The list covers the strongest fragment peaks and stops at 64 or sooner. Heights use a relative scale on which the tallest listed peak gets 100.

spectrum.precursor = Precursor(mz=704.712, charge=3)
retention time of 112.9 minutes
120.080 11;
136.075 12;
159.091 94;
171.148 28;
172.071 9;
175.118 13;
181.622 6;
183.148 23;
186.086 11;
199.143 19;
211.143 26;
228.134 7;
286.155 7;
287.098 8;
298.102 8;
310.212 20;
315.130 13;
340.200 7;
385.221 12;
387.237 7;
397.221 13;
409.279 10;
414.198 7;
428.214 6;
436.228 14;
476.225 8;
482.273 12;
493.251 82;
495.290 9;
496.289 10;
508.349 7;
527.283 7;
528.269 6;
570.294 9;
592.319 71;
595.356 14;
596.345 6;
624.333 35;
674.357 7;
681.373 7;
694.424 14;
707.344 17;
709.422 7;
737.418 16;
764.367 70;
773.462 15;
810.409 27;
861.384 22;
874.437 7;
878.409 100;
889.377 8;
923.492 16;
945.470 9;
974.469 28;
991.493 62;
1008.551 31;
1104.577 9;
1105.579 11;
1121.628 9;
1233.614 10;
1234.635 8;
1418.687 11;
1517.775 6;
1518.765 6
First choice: VVWPIVGQEILNGDVGGGFR
Estimated confidence: secure
Elemental formula: C97H150N26O27 | Cleavages seen: 15 of 19 | Cleavage: one end was not made by the enzyme | Residues the ladder does not order: G7-Q8, G17-F19
Peak labels:
ion	m/z
imm F	120.080
imm W	159.091
a2	171.148
internal NG	172.071
y1	175.118
internal PI-CO	183.148
internal GQ	186.086
b2	199.143
internal PI	211.143
internal LN	228.134
internal VW	286.155
internal NGD	287.098
internal PIV	310.212
internal GQE	315.130
b3	385.221
internal WPI	397.221
internal VGQE	414.198
internal GQEI	428.214
y4	436.228
y5-NH3	476.225
b4	482.273
y5	493.251
internal PIVGQ	495.290
internal VWPI	496.289
y6	592.319
b5	595.356
internal PIVGQE	624.333
b6	694.424
y7	707.344
y8	764.367
y9-NH3	861.384
y9	878.409
y10-NH3	974.469
y10	991.493
b9	1008.551
y11	1104.577
y11 13C	1105.579
b10	1121.628
y12	1233.614
y14	1418.687
y15	1517.775
y15 13C	1518.765

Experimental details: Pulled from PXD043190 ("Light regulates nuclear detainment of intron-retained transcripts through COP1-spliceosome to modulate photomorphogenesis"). The sample was obtained from Arabidopsis thaliana. Conditions of this sample: genotype: DCS2 overexpression (YFP tag); treatment: immunoprecipitation bait DCS2 (YFP tag). Digestion of the proteins employed trypsin. Data were collected with HCD fragmentation on Orbitrap Fusion.